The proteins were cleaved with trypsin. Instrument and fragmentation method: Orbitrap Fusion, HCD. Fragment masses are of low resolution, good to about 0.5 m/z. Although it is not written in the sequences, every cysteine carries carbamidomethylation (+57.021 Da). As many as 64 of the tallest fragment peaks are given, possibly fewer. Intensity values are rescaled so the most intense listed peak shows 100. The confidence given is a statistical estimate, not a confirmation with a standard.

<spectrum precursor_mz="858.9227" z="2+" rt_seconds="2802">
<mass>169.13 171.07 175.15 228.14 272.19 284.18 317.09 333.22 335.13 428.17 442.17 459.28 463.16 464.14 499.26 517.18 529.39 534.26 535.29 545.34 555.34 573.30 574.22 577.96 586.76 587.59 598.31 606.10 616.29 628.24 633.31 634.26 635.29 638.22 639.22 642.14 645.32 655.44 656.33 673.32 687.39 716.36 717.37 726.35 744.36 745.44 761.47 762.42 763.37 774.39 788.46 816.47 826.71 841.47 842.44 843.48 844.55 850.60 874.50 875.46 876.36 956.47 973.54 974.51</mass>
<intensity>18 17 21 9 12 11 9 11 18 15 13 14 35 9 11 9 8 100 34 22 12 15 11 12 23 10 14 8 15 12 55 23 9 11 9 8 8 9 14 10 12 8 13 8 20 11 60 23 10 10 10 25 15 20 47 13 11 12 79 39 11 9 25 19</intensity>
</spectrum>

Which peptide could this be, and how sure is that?
1) VAGSGDEQVLQVAQCR | very high

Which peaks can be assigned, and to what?
y4	534.26
y7	874.50
y6	761.47
y5	633.31
y7 isotope	875.46
y3	463.16
y4 isotope	535.29
y8	973.54
y5 isotope	634.26
y6 isotope	762.42
y1	175.15
b8	744.36
y8 isotope	974.51
y2	335.13
b2	171.07
b7	616.29
b7-H2O	598.31
a6	459.28
b8 isotope	745.44
y11++	673.32
b10	956.47
b3	228.14
y3 isotope	464.14
b8-H2O	726.35

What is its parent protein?
Putative mRNA interferase YoeB (N4G62_04305, A0ABU5LMU7, Sphingomonas sanguinis), residues 70 to 85.

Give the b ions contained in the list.
b2, b3, b7, b8 and b10.

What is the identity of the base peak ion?
You are looking at y4 at m/z 534.26, which corresponds to the last 4 residues (AQCR), charge 1+.